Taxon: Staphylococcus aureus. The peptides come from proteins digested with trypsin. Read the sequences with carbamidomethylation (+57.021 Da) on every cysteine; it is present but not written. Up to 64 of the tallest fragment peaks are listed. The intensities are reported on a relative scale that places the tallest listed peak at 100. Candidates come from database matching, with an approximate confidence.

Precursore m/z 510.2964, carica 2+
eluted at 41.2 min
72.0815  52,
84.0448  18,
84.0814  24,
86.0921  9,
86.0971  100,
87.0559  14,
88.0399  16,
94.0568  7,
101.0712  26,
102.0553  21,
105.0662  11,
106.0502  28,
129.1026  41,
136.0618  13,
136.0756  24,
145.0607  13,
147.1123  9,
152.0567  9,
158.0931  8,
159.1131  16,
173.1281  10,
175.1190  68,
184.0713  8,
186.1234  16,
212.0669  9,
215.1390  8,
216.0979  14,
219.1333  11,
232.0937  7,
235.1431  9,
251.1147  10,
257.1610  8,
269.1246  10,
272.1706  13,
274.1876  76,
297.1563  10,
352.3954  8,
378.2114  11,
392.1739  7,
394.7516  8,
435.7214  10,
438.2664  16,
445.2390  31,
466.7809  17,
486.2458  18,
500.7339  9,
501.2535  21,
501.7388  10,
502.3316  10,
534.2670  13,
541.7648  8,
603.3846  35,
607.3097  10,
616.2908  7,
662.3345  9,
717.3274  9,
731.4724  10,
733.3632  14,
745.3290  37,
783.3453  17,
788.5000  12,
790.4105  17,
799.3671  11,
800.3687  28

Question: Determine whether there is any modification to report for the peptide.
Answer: No, nothing to report.

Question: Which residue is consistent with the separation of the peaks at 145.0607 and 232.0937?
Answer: The distance between the peaks is 87.0330, which fits the residue mass of serine (S), 87.0320.

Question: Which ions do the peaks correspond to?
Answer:
y1 175.1190
y4 502.3316
y5 603.3846
y6 731.4724
y7 788.5000
y7^2+ 394.7516
y8^2+ 438.2664
y9^2+ 466.7809
b2 145.0607
b3 232.0937
y1-NH3 158.0931
b6-NH3^2+ 251.1147
immonium K-NH3 84.0814
immonium L/I 86.0971

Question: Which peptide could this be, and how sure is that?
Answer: SGSGKTTLLR
Estimated confidence: 99%
Likely interfering peptide: ERAQMEVR (2+), giving y2 274.1876, y4 534.2670, b5 616.2908, y6 733.3632, b6 745.3290